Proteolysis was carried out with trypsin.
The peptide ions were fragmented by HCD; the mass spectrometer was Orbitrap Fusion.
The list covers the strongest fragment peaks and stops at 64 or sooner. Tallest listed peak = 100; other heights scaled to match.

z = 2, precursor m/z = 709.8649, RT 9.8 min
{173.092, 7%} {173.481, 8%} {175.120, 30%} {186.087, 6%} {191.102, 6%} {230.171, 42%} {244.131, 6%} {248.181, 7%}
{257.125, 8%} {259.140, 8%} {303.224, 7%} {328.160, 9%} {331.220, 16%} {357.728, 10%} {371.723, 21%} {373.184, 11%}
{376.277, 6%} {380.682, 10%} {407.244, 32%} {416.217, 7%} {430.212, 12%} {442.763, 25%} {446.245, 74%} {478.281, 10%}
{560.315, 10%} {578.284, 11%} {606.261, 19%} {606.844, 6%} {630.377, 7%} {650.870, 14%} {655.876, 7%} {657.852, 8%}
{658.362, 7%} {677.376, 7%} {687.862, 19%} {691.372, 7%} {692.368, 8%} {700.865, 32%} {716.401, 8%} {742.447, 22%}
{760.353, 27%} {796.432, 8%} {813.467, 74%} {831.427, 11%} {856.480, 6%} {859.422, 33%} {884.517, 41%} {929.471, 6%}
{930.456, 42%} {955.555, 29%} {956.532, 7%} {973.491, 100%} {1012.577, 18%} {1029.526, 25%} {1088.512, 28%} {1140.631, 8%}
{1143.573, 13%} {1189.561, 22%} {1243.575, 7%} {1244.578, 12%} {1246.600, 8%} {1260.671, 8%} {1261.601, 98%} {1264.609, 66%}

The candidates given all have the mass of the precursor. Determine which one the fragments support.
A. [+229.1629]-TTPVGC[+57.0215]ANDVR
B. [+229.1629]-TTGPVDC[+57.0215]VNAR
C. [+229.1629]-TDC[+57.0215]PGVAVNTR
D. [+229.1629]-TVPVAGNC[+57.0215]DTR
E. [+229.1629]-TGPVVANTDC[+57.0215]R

C ([+229.1629]-TDC[+57.0215]PGVAVNTR).

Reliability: very strong, 99%
Matched peaks: y1 = 175.120, cleaved tag = 230.171, y2-NH3 = 259.140, a1 = 303.224, b1 = 331.220, y3-NH3 = 373.184, b2 = 446.245, y5 = 560.315, a3 = 578.284, precursor-H2O 2+ = 700.865, y7 = 716.401, b5 = 760.353, y8-NH3 = 796.432, y8 = 813.467, a6 = 831.427, b6 = 859.422, b7 = 930.456, y9 = 973.491, b8 = 1029.526, y10 = 1088.512, b9 = 1143.573